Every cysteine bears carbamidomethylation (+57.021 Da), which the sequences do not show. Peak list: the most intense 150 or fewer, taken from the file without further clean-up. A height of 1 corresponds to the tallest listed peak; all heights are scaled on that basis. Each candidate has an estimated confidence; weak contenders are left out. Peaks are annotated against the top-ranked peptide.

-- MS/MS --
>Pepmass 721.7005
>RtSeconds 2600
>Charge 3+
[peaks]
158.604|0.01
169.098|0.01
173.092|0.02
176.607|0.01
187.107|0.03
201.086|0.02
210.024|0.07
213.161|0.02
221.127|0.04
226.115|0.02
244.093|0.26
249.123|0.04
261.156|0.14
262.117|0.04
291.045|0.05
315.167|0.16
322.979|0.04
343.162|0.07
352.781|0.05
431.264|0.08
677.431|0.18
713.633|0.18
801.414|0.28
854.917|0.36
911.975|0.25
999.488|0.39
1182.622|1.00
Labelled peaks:
- y12, 1182.622
- b3, 244.093
- a4, 315.167
- y2, 261.156
- y4, 431.264
- b4, 343.162
- int. TF-CO, 221.127
- int. TF, 249.123
- int. FN, 262.117
- int. VL, 213.161
Top candidate: AGDVLTFNYSSGAHNVVAVNK (90%)
PTMs: none; Theoretical neutral mass: 2162.0756 Da; Mass error: +1.9 ppm; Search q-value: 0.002; Measured neutral mass: 2162.080 Da; Residues whose order the peaks leave open: A1-D3, L5-Y9, S10-V17, A18-V19, N20-K21

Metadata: Enzyme: trypsin. These spectra were measured on Q Exactive.